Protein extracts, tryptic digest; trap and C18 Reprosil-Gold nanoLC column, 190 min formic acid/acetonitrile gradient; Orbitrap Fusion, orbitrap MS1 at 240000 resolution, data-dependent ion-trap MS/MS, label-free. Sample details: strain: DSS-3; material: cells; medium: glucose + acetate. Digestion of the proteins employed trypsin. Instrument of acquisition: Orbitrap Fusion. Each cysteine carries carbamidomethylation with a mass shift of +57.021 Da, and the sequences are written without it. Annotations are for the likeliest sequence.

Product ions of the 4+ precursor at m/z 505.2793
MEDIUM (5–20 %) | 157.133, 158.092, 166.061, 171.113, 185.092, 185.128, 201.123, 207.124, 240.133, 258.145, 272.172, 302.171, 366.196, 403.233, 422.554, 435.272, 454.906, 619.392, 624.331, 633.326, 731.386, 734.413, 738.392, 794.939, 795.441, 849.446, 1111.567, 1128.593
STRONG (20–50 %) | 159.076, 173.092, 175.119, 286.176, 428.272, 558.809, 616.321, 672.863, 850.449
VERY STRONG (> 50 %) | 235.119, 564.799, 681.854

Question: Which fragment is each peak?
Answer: {"175.12": "y1+", "272.17": "y2+", "428.27": "y3+", "1128.59": "y10+", "564.80": "y10++", "633.33": "y11++", "422.55": "y11+++", "681.85": "y12++", "454.91": "y12+++", "794.94": "y14++", "159.08": "b2+", "258.15": "b3+", "158.09": "y1-NH3+", "1111.57": "y10-NH3+", "240.13": "b3-H2O+", "157.13": "int. AI-CO", "173.09": "int. TA", "185.13": "int. AI", "201.12": "int. VT", "207.12": "int. PH-CO", "235.12": "int. PH", "286.18": "int. TAI", "795.44": "y14++ M+1"}

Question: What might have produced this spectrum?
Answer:
1. TGVTAILPHPGNVFADRPR: 99%

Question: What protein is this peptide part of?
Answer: Peptidase, T4 family (SPO3135, Q5LNR8, Ruegeria pomeroyi), residues 43 to 61.

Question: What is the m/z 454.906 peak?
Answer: mz=454.906; ion=y12+++; description=the last 12 residues (PHPGNVFADRPR), charge 3+

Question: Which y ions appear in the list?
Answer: y1, y2, y3, y10, y11, y12 and y14.

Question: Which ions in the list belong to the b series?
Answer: b2 and b3.